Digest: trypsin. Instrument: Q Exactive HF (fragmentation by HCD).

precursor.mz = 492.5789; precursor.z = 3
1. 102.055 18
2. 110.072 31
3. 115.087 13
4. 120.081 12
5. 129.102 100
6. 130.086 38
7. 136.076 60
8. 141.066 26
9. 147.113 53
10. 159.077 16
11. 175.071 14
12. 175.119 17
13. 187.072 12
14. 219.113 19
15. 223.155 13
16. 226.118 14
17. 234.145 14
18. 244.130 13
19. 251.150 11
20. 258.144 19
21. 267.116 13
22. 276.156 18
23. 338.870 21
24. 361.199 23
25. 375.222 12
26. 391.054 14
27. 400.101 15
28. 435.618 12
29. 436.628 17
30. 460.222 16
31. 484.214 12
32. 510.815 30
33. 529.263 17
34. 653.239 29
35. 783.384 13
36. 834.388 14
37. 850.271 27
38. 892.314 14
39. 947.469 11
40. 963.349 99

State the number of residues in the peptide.
The peptide is 13 residues long.

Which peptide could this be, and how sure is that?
{"ADDKVLSNEEVEK": 0.99}

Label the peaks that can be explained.
102.055: imm(E)
129.102: y1-H2O
130.086: y1-NH3
147.113: y1
159.077: a2
187.072: b2
258.144: y2-H2O
276.156: y2
375.222: y3
529.263: b5
834.388: y7
947.469: y8

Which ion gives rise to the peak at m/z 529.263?
m/z 529.263 is b5: the first 5 residues (ADDKV), charge 1+.

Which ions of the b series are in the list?
b2 and b5.